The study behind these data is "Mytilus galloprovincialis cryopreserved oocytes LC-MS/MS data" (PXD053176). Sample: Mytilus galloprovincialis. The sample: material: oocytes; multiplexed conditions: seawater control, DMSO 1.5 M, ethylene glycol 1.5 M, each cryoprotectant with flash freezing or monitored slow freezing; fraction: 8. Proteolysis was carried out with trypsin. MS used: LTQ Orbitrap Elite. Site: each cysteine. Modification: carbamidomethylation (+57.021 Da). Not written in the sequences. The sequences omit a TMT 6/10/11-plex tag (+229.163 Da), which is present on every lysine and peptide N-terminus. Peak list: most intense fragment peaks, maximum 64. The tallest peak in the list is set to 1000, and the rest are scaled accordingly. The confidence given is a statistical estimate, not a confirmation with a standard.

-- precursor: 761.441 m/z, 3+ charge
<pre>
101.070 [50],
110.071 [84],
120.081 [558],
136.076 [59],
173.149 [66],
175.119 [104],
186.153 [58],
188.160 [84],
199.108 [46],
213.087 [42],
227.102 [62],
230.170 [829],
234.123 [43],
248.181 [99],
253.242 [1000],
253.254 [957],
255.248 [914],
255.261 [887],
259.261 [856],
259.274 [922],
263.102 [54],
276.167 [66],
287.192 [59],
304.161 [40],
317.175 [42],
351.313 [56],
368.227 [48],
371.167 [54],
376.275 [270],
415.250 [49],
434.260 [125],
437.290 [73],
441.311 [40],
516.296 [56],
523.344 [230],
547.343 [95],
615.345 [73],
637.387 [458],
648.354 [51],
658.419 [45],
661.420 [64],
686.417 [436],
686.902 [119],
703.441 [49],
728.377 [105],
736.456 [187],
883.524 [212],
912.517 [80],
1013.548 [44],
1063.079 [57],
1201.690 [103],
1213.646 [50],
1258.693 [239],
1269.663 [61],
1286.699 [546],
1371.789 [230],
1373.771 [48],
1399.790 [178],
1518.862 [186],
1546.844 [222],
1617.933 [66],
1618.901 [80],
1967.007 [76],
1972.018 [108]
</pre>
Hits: {"GFLRPETAQGIFVNFK": "99%"}
Modified residues: only the fixed ones | Formula: C102[13C]8H170N24[15N]2O26 | Bonds covered: 11 of 15 | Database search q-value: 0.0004 | Source protein: Glycine--tRNA ligase (MGAL_10B063688, A0A8B6D126) | Protein positions: 296-311 | Taxon: Mytilus galloprovincialis | Order taken from the database: P5-Q9
Peak annotations: {"230.170": "cleaved tag", "120.081": "imm F", "1286.699": "b10", "637.387": "y3", "686.417": "b4-NH3", "376.275": "y1", "523.344": "y2", "1371.789": "a11", "1546.844": "b12", "883.524": "y5", "736.456": "y4", "1518.862": "a12", "1399.790": "b11", "434.260": "b2", "547.343": "b3", "912.517": "b6-NH3", "615.345": "b9++", "287.192": "b1", "101.070": "imm Q", "703.441": "b4"}